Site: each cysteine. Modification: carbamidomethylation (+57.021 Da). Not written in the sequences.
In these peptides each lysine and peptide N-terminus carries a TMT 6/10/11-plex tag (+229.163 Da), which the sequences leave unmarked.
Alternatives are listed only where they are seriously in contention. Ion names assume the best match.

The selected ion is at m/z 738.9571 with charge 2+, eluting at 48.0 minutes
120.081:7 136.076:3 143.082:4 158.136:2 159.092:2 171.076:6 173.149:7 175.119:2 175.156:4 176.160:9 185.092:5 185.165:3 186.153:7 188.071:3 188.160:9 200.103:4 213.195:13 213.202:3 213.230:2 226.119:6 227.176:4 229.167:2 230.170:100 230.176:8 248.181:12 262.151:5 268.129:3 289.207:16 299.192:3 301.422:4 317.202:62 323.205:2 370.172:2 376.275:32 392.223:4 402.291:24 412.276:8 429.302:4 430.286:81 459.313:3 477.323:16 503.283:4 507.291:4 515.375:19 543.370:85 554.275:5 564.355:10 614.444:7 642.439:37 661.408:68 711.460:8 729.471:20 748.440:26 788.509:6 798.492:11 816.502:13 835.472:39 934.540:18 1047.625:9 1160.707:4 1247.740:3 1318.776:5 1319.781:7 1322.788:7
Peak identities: y1 = 376.275, y2 = 477.323, y3 = 564.355, y4 = 661.408, y5 = 748.440, y6 = 835.472, y7 = 934.540, y8 = 1047.625, y9 = 1160.707, b1 = 317.202, b2 = 430.286, b3 = 543.370, b4 = 642.439, b5 = 729.471, b6 = 816.502, y2-H2O = 459.313, b2-H2O = 412.276, b5-H2O = 711.460, b6-H2O = 798.492, a1 = 289.207, a2 = 402.291, a3 = 515.375, a4 = 614.444, a6 = 788.509, internal SP = 185.092, internal LL = 227.176, whole tag = 230.170
Rank 1: SLLVSSPSTK
Estimated confidence: very high
Runners-up: none found
Modifications: only the fixed ones | Elemental formula: C60[13C]8H119N13[15N]2O20 | Theoretical neutral mass: 1475.8965 Da | Precursor mass error: +2.1 ppm | Backbone bonds with an ion: 9 of 9 | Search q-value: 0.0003 | From protein: Rho GTPase-activating protein 32 (Arhgap32, Q811P8) | Protein positions: 587-596 | Order not shown by the fragments: none

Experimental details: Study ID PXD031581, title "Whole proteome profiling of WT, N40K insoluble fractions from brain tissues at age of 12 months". Derived from Mus musculus. Recorded for this sample: run type: fraction series; material: hippocampus; time: 12 months of age; extract: RIPA-insoluble fraction (8 M urea, 2% SDS); tmt mix: wild type and N40K transgenic; fraction: 29. The sample was digested using trypsin. The measurements used Q Exactive HF as the mass spectrometer and HCD for fragmentation.